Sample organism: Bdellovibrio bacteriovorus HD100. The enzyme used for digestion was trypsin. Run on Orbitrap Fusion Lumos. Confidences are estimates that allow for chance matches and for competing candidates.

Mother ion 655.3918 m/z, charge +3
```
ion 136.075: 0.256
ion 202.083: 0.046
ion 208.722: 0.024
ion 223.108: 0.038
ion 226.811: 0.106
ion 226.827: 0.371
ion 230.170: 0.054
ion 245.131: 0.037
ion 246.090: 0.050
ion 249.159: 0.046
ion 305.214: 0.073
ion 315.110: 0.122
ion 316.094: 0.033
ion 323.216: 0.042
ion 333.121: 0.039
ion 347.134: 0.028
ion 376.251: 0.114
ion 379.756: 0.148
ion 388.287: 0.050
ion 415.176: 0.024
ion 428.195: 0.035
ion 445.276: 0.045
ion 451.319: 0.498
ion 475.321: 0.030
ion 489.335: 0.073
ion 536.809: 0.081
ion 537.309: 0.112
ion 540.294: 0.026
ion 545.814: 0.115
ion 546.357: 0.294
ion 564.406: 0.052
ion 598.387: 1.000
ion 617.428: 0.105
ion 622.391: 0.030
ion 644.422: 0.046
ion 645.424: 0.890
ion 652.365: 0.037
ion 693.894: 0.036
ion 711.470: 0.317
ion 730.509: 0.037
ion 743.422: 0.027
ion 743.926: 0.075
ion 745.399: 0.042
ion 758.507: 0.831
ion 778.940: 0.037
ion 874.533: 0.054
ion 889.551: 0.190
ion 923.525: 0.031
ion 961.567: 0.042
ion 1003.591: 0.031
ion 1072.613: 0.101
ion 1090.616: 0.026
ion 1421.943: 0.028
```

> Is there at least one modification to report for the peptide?
Yes, specifically a TMTpro tag on the N-terminus and a TMTpro tag on K12.

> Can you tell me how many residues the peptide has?
12 residues long.

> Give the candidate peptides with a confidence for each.
(tmtpro)-ALGVLMNSYIFK(tmtpro) [secure, 99%]

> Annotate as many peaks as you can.
mz,ion
136.075,imm. Y
202.083,int. NS
245.131,int. LM
246.090,int. MN
305.214,whole tag
315.110,int. MNS-H2O
333.121,int. MNS
376.251,b1
451.319,y1
489.335,b2
546.357,b3
598.387,y2
617.428,a4
645.424,b4
711.470,y3
730.509,a5
758.507,b5
874.533,y4
889.551,b6
961.567,y5
1003.591,b7
1072.613,b8-H2O
1090.616,b8